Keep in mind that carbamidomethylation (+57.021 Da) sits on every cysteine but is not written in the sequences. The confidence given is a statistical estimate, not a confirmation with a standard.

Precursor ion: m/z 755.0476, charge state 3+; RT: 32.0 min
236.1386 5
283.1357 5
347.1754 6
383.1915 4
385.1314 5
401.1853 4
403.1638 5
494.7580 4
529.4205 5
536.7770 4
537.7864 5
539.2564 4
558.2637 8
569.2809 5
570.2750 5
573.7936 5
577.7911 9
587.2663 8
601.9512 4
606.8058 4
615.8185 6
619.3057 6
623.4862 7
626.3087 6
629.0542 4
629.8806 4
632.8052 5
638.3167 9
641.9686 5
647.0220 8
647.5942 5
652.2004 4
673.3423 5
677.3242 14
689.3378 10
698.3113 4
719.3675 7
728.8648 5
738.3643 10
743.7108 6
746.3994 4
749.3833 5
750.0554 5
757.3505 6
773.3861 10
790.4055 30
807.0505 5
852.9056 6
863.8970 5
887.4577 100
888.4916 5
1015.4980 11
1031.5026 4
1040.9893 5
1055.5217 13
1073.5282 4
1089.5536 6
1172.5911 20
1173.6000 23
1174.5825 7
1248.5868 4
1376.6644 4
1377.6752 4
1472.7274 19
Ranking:
1. KSGEGAFLPTTTGEPANTSLER	90%
Modified residues: none
Mass error: +3.6 ppm
Explained intensity: 52%
Cleavages seen: 8 of 21
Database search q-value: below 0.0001
Source protein: TIGR02594 family protein (CCNA_03348, A0A0H3CBC8)
Organism: Caulobacter vibrioides
Observed mass: 2262.121 Da
Peak labels: b10++ 494.7580; b11-NH3++ 536.7770; int PTTTGE 587.2663; y12++ 638.3167; b7 677.3242; y6 719.3675; b8-NH3 773.3861; b8 790.4055; b9 887.4577; y20-H2O++ 1015.4980; y10-H2O 1055.5217; y10 1073.5282; b11 1089.5536; b12-H2O 1172.5911; b12-H2O 13C 1173.6000; y11 1174.5825; b14 1376.6644; b14 13C 1377.6752

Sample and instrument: The sample was sourced from Caulobacter vibrioides NA1000. Protein digestion was performed with trypsin. These spectra were measured on timsTOF Pro.